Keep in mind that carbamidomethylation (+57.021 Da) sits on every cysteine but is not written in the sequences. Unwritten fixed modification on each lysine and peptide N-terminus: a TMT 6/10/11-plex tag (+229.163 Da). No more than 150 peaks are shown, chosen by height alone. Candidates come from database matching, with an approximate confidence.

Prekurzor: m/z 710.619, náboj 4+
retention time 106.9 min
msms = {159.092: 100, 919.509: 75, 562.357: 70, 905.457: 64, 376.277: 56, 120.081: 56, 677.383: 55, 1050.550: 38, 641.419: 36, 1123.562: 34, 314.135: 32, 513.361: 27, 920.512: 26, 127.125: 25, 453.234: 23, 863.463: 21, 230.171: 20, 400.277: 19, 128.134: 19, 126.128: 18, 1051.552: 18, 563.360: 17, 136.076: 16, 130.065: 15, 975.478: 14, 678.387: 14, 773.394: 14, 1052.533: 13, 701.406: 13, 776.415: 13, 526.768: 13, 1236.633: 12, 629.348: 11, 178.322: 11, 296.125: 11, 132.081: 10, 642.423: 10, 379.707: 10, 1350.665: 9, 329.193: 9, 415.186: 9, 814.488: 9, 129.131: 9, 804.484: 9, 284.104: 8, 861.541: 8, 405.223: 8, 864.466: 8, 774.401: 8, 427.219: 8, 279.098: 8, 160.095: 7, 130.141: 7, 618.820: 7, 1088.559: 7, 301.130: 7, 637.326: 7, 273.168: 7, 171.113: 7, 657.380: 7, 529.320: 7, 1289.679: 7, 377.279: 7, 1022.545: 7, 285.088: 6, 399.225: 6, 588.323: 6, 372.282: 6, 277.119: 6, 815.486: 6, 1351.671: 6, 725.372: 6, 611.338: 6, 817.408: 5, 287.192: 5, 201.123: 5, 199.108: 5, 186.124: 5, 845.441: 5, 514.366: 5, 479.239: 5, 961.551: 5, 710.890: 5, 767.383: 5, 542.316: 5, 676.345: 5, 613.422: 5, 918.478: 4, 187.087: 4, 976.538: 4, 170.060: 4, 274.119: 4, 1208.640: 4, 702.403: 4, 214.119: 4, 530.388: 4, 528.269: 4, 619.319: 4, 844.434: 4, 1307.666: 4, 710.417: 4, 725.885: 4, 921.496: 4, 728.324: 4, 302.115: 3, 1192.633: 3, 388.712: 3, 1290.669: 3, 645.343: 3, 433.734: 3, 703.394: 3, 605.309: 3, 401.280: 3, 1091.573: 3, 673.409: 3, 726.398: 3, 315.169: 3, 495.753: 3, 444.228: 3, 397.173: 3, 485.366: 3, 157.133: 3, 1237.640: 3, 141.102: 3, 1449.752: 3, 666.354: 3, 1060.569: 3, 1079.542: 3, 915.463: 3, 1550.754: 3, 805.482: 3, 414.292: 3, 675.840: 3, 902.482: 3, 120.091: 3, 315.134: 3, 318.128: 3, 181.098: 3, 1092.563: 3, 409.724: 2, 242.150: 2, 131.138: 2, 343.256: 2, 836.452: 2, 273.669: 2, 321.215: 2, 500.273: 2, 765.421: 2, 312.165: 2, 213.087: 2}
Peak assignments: 126.128 = tag reporter; 127.125 = tag reporter; 128.134 = tag reporter; 129.131 = tag reporter; 130.141 = tag reporter; 131.138 = tag reporter; 136.076 = imm. Y; 159.092 = imm. W; 160.095 = imm. W M+1; 171.113 = TP-28 internal; 181.098 = TP-18 internal; 186.124 = NV-28 internal; 199.108 = TP internal; 201.123 = VT internal; 214.119 = NV internal; 230.171 = cleaved tag; 242.150 = LQ internal; 273.168 = y2-17^2+; 273.669 = y2-17^2+ M+1; 274.119 = WD-28 internal; 279.098 = YD internal; 287.192 = b1; 296.125 = PTD-18 internal; 301.130 = WN internal; 302.115 = WD internal; 314.135 = PTD internal; 315.169 = NVT internal; 318.128 = MW internal; 372.282 = a2; 376.277 = y1; 377.279 = y1 M+1; 399.225 = VTPT internal; 400.277 = b2; 401.280 = b2 M+1; 415.186 = TPTD internal; 427.219 = PTDL internal; 485.366 = a3; 513.361 = b3; 514.366 = b3 M+1; 562.357 = y2; 563.360 = y2 M+1; 613.422 = a4; 641.419 = b4; 642.423 = b4 M+1; 645.343 = y8^2+; 677.383 = y3; 678.387 = y3 M+1; 728.324 = PTDLWD internal; 804.484 = b5; 805.482 = b5 M+1; 863.463 = y4; 864.466 = y4 M+1; 902.482 = b6-17; 919.509 = b6; 920.512 = b6 M+1; 976.538 = y5; 1050.550 = b7; 1051.552 = b7 M+1; 1091.573 = y6; 1192.633 = y7; 1208.640 = a8; 1236.633 = b8; 1237.640 = b8 M+1; 1289.679 = y8; 1350.665 = b9; 1351.671 = b9 M+1; 1449.752 = b10
Proposed sequence: GILQYDMWNVTPTDLWDWK (prob. 0.99)
Modifications: only the fixed ones; Formula: C128[13C]8H197N27[15N]2O35S; Theoretical neutral mass: 2838.4457 Da; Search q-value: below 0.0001; Source protein: Ribonucleoside-diphosphate reductase large subunit (RRM1, P23921); Residues: 564-582; Organism: Homo sapiens; Precursor neutral mass: 2838.447 Da

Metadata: The sample was sourced from Homo sapiens. The proteins were cleaved with trypsin. Fragmentation was carried out by HCD, with Orbitrap Fusion Lumos as the instrument.